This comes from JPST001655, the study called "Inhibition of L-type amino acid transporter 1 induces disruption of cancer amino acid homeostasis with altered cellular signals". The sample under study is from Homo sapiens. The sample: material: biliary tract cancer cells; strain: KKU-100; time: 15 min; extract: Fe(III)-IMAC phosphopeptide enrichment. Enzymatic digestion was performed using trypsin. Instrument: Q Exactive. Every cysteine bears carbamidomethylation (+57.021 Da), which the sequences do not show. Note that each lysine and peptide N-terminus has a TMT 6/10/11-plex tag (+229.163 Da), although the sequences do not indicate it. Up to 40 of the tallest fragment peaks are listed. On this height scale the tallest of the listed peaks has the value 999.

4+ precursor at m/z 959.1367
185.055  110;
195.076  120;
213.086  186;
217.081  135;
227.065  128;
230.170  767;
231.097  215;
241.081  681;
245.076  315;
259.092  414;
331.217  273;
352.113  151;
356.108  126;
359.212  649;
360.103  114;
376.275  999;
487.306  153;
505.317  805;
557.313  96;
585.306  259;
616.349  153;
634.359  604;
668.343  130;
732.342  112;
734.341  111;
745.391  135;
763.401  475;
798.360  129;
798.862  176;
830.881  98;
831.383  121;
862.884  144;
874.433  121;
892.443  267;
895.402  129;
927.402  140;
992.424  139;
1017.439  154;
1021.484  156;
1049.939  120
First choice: EPEM[+15.9949]PGPREES[+79.9663]EEEEDEDDEEEEEEEK 90%
Mods: oxidation on M4 and phosphorylation on S11
Formula: C145[13C]8H232N33[15N]2O75PS
Calculated mass: 3832.5083 Da
Error: +2.4 ppm
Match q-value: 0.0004
Peak labels:
* 217.08 = internal-ED-CO
* 227.07 = internal-ED-H2O
* 230.17 = intact tag
* 231.10 = internal-EE-CO
* 241.08 = internal-EE-H2O
* 245.08 = internal-ED
* 259.09 = internal-EE
* 331.22 = a1
* 359.21 = b1
* 360.10 = internal-DED
* 376.28 = y1
* 487.31 = y2-H2O
* 505.32 = y2
* 557.31 = a3
* 585.31 = b3
* 616.35 = y3-H2O
* 634.36 = y3
* 668.34 = b4-CH4SO
* 732.34 = b4
* 745.39 = y4-H2O
* 763.40 = y4
* 798.36 = b12-H3PO4(2+)
* 798.86 = b12-H3PO4(2+) M+1
* 862.88 = b13-H3PO4(2+)
* 874.43 = y5-H2O
* 892.44 = y5
* 927.40 = b14-H3PO4(2+)
* 1021.48 = y6